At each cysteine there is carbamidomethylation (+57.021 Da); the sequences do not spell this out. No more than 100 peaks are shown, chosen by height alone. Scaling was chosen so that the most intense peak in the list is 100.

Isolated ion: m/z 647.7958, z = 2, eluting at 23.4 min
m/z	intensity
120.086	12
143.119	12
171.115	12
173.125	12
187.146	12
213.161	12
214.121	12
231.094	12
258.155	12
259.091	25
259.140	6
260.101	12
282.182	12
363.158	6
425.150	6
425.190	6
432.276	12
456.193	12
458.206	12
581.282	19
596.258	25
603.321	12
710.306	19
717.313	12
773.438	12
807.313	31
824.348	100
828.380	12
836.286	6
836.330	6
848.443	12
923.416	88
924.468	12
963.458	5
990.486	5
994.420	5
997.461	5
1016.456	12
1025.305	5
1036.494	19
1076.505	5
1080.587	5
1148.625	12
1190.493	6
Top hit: EELVNNFCNR
Chance of being right: 99%
PTMs: only the fixed ones
Matched intensity: 51%
Precursor neutral mass: 1293.577 Da
Peak annotations: 213.161 -> int. LV, 231.094 -> a(2), 259.091 -> b(2), 596.258 -> y(4), 710.306 -> y(5), 807.313 -> y(6)-NH3, 824.348 -> y(6), 828.380 -> b(7)-H2O, 923.416 -> y(7), 1036.494 -> y(8)

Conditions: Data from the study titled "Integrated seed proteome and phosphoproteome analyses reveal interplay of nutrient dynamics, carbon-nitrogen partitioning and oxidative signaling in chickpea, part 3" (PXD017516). Derived from Cicer arietinum. Enzyme: trypsin. The instrument used was TripleTOF 6600.